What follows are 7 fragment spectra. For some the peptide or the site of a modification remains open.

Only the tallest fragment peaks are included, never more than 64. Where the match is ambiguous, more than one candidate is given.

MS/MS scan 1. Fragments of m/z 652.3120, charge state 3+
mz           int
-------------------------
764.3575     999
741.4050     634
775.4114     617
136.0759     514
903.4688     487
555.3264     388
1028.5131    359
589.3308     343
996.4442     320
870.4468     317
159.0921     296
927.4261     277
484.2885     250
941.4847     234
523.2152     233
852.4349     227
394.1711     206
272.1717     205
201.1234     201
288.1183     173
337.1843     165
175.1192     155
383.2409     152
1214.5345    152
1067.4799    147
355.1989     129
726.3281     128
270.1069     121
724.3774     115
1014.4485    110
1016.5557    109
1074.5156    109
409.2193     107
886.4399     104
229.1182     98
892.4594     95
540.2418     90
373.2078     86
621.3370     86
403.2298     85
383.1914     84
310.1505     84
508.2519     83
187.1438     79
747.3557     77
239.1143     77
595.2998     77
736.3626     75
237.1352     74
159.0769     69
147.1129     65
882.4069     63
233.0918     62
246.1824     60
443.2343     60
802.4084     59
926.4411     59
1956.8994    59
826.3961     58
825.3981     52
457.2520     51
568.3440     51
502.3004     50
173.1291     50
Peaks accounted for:
b6 764.3575
y6 741.4050
immonium Y 136.0759
y5 555.3264
y9 1028.5131
b8-18 996.4442
y7 870.4468
immonium W 159.0921
b7 927.4261
y4 484.2885
y8 941.4847
b4 523.2152
y7-18 852.4349
b3 394.1711
SAE internal 288.1183
y3 383.2409
b10 1214.5345
b9-18 1067.4799
SAE-18 internal 270.1069
y6-17 724.3774
b8 1014.4485
ATHV internal 409.2193
a2 229.1182
ATH internal 310.1505
IHEQ internal 508.2519
TH internal 239.1143
a6 736.3626
HV internal 237.1352
SA internal 159.0769
y1 147.1129
y2 246.1824
Putative IDs:
1. [Formyl]-DIHEQLYSAEWATHVK	55%

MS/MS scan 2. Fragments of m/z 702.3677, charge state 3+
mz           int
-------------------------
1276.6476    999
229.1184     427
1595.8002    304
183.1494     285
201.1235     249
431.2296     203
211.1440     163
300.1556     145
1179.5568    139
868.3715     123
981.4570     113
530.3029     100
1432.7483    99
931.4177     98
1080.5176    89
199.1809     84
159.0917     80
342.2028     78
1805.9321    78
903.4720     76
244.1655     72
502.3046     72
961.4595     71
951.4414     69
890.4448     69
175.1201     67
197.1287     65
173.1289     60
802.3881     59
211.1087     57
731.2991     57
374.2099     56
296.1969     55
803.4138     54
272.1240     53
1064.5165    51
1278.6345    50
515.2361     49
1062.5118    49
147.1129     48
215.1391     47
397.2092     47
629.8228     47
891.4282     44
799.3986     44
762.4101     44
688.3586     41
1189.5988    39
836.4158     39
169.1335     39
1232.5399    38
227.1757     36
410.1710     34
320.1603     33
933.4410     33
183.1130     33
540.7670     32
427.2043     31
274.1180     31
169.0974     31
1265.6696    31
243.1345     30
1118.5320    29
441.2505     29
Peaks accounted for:
y11 1276.6476
b2 229.1184
y14 1595.8002
PI-28 internal 183.1494
a2 201.1235
PIYG internal 431.2296
PI internal 211.1440
b3 300.1556
y7 868.3715
y8 981.4570
y13 1432.7483
y9 1080.5176
y16 1805.9321
y16^2 903.4720
VP internal 197.1287
b2-18 211.1087
PIY internal 374.2099
VPV internal 296.1969
y4 515.2361
y9-18 1062.5118
y1 147.1129
b4 397.2092
y11-18^2 629.8228
y12^2 688.3586
VP-28 internal 169.1335
YGV internal 320.1603
y9^2 540.7670
AP internal 169.0974
Putative IDs:
1. [Formyl]-SIAPIYGVPVVLHTDHC[Carbamidomethyl]AK	80%
2. S[Formyl]IAPIYGVPVVLHTDHC[Carbamidomethyl]AK	10%

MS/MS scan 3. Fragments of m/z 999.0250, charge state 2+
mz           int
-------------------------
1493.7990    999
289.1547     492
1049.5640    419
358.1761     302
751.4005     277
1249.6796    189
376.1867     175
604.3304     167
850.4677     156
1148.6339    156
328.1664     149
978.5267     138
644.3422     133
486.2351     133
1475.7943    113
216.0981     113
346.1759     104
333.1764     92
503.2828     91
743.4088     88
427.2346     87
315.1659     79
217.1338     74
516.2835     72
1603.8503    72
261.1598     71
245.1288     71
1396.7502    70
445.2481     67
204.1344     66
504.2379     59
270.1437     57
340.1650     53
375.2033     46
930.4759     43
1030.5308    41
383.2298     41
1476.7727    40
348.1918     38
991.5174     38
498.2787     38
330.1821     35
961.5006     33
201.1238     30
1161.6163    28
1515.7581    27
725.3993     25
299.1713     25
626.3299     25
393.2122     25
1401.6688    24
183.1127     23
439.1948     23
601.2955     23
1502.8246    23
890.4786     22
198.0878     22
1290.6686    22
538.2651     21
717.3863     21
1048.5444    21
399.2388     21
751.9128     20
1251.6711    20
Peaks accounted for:
y14 1493.7990
b2 289.1547
y10 1049.5640
b3-18 358.1761
y7 751.4005
y12 1249.6796
b3 376.1867
y6 604.3304
y8 850.4677
y11 1148.6339
PFT-18 internal 328.1664
y9 978.5267
PFTVAQ internal 644.3422
b4-18 486.2351
y14-18 1475.7943
SQ internal 216.0981
PFT internal 346.1759
y3 333.1764
y5 503.2828
y3-18 315.1659
PF-28 internal 217.1338
y10-18^2 516.2835
y15-18 1603.8503
a2 261.1598
PF internal 245.1288
y13 1396.7502
PFTV internal 445.2481
y2 204.1344
QVF internal 375.2033
b8-18 930.4759
a3 348.1918
y9-17 961.5006
LS internal 201.1238
VAQ internal 299.1713
LS-18 internal 183.1127
b5 601.2955
SQ-18 internal 198.0878
Putative IDs:
1. [Formyl]-FLSQPFTVAQVFTGIEGK	80%
2. FLS[Formyl]QPFTVAQVFTGIEGK	5%

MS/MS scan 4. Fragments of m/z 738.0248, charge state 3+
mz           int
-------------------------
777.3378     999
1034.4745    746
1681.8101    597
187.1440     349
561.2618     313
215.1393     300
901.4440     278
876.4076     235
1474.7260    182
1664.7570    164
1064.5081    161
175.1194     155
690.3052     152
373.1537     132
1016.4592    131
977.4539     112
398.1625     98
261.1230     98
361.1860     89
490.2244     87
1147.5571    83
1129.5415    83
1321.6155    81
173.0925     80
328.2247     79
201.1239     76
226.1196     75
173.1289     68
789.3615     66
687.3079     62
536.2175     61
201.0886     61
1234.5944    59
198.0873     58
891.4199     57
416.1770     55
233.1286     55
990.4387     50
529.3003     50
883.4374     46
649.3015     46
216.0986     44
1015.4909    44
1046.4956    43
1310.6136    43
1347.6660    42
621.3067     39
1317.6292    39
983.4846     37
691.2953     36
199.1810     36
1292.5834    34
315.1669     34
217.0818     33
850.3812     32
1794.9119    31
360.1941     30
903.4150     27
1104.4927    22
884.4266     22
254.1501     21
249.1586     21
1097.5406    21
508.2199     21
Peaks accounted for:
y7 777.3378
y10 1034.4745
a2 187.1440
y5 561.2618
b2 215.1393
b8 901.4440
y8 876.4076
y15-18 1664.7570
b9 1064.5081
y1 175.1194
y6 690.3052
PQM[Oxidation] internal 373.1537
y10-18 1016.4592
y9 977.4539
y3 361.1860
y4 490.2244
y11 1147.5571
y11-18 1129.5415
EA-28 internal 173.0925
b3 328.2247
LS internal 201.1239
PQ internal 226.1196
LS-28 internal 173.1289
PQM[Oxidation]Y internal 536.2175
EA internal 201.0886
b5 529.3003
b8-18 883.4374
PQM[Oxidation]YL internal 649.3015
b9-18 1046.4956
y12 1310.6136
LSN internal 315.1669
SE internal 217.0818
b8-17 884.4266
Putative IDs:
1. TLLSNPQM[Oxidation]YLGTVSEAEADR at M+1	98%
Formula: C93H151N25O35S
Explained intensity: 72%
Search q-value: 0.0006

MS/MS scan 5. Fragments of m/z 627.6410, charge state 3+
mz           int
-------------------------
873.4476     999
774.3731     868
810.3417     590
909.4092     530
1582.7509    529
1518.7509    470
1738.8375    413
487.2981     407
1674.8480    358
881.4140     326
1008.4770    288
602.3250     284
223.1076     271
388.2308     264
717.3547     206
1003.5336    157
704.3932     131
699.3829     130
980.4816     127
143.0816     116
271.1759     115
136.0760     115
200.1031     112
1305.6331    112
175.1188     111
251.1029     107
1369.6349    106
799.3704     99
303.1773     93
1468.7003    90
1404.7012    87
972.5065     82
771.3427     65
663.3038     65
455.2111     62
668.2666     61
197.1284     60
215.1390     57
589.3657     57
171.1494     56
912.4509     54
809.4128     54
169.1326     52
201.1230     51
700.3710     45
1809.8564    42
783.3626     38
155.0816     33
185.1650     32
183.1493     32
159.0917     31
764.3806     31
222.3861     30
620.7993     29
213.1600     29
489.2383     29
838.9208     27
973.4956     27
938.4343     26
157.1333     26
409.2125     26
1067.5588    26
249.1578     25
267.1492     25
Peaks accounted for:
y9 873.4476
y8 774.3731
b8 810.3417
b9 909.4092
y15 1582.7509
y15-64 1518.7509
y17 1738.8375
y5 487.2981
y17-64 1674.8480
a9 881.4140
b10 1008.4770
y6 602.3250
y4 388.2308
y7 717.3547
a10 980.4816
b2 143.0816
b3 200.1031
y13-64 1305.6331
y1 175.1188
y13 1369.6349
y14 1468.7003
y14-64 1404.7012
y10 972.5065
b7 663.3038
y18 1809.8564
y15-17^2 783.3626
Putative IDs:
1. AAGVNVEM[Oxidation]VVVGDDVGVGR, carrying a sodium ion in place of a proton (+21.982 Da) at an undetermined site	90%

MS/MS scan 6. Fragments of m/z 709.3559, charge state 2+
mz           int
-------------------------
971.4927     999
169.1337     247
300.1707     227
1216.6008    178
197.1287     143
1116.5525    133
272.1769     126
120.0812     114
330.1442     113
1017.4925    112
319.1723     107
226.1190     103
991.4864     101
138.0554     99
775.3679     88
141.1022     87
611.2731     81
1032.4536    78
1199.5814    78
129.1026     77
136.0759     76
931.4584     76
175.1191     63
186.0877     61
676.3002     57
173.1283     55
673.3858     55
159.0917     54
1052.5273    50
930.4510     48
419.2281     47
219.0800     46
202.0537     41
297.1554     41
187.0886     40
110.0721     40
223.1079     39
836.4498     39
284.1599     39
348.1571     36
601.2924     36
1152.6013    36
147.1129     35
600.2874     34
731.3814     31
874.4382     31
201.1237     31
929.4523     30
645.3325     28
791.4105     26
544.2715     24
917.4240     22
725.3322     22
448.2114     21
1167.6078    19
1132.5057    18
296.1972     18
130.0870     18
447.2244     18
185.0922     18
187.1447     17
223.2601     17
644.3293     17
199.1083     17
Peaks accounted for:
y10 971.4927
b3-18 330.1442
y3 319.1723
y8 775.3679
immonium Y 136.0759
y1 175.1191
y7 676.3002
a4 419.2281
a2 223.1079
SPV internal 284.1599
b3 348.1571
y9 874.4382
b5 544.2715
y12 1167.6078
VPV internal 296.1972
b4 447.2244
Putative IDs:
1. YSPVPVVNAGN[Deamidated]GSR	85%
2. YSPVPVVN[Deamidated]AGNGSR	10%
Formula: C61H96N18O21
Explained intensity: 36%
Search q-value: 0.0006

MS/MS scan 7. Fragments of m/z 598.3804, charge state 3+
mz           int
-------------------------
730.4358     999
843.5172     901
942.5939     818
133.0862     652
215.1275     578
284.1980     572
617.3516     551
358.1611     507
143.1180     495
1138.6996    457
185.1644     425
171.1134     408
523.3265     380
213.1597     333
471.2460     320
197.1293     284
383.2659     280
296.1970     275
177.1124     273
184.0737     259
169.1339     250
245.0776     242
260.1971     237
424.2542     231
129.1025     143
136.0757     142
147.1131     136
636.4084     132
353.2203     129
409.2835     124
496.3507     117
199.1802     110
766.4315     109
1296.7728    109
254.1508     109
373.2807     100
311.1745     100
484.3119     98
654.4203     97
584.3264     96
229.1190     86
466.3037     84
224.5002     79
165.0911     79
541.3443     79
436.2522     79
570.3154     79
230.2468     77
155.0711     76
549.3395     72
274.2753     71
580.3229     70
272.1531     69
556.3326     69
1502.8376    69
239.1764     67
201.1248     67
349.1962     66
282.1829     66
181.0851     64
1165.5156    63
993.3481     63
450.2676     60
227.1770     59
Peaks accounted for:
y6 730.4358
y7 843.5172
y8 942.5939
b3 284.1980
y5 617.3516
LDE internal 358.1611
a2 143.1180
VI-28 internal 185.1644
b2 171.1134
VI internal 213.1597
LLDE internal 471.2460
PV internal 197.1293
b4 383.2659
PVV internal 296.1970
PV-28 internal 169.1339
DE internal 245.0776
y2 260.1971
y1-18 129.1025
y1 147.1131
b7-18 636.4084
PVVL internal 409.2835
b5 496.3507
LL-28 internal 199.1802
y12 1296.7728
y3 373.2807
y4-18 484.3119
b7 654.4203
LD internal 229.1190
y15^3 541.3443
IS internal 201.1248
LL internal 227.1770
Putative IDs:
1. AVIVISAPVVLLDEILK at M+1	99%
Formula: C85H150N18O23
Explained intensity: 65%
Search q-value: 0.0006

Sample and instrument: Organism of origin: Sordaria macrospora. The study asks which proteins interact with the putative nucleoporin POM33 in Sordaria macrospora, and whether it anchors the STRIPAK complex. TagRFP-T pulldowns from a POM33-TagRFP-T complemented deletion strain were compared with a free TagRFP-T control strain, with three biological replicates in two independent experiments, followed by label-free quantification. Mycelium grown 3 d in liquid BMM; anti-TagRFP-T immunoprecipitation on Protein G Dynabeads; SDS-PAGE, lanes cut into 4 pieces, tryptic in-gel digestion, C18 StageTips; nanoLC C18 94 min gradient, Q Exactive HF, top10 HCD DDA; MaxQuant LFQ. Protease: trypsin. Instrument for these spectra: Q Exactive HF. Processing: isotope clusters collapsed and converted to charge 1; other peaks left as measured.